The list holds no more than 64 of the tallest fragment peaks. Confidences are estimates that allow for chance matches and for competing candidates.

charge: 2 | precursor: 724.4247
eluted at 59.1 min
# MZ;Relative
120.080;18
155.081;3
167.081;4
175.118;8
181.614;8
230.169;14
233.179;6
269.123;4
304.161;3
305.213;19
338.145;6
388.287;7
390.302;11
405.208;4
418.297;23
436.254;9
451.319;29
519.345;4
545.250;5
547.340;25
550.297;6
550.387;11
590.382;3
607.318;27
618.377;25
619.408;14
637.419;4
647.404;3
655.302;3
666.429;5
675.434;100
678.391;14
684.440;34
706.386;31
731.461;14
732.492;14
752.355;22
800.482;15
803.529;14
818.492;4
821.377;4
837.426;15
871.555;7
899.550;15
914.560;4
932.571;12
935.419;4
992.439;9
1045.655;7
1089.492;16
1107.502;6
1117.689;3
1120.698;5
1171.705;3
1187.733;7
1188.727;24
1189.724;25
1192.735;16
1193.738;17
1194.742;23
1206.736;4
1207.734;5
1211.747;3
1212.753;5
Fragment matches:
m/z 451.319: y1
m/z 550.387: y2
m/z 418.297: b1
m/z 547.340: b2
m/z 618.377: b3
m/z 731.461: b4
m/z 619.408: y3-H3PO4
m/z 732.492: y4-H3PO4
m/z 803.529: y5-H3PO4
m/z 932.571: y6-H3PO4
m/z 800.482: b5-H3PO4
m/z 899.550: b6-H3PO4
m/z 390.302: a1
m/z 519.345: a2
m/z 590.382: a3
m/z 675.434: parent-H3PO4^2
m/z 305.213: intact tag
Best candidate: [+304.2071]-LEALS[+79.9663]VK[+304.2071]
Match confidence: 0.99
Alternative assignments: -
PTMs: a TMTpro tag on the N-terminus, phosphorylation on S5 and a TMTpro tag on K7
Chemical formula: C50[13C]14H113N10[15N]4O20P
Calculated mass: 1446.8344 Da
Error: +0.3 ppm
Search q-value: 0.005
Neutral mass: 1446.835 Da
Order not fixed by the main ion series: none

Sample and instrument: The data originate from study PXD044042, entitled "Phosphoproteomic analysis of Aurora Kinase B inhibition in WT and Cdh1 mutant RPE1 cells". The origin of the sample is Homo sapiens. Sample details: strain: RPE1; material: cells; tmt mix: wild type and Cdh1 mutant, barasertib and untreated. The digest was prepared with trypsin. Precursors were fragmented using HCD; instrument: Orbitrap Eclipse.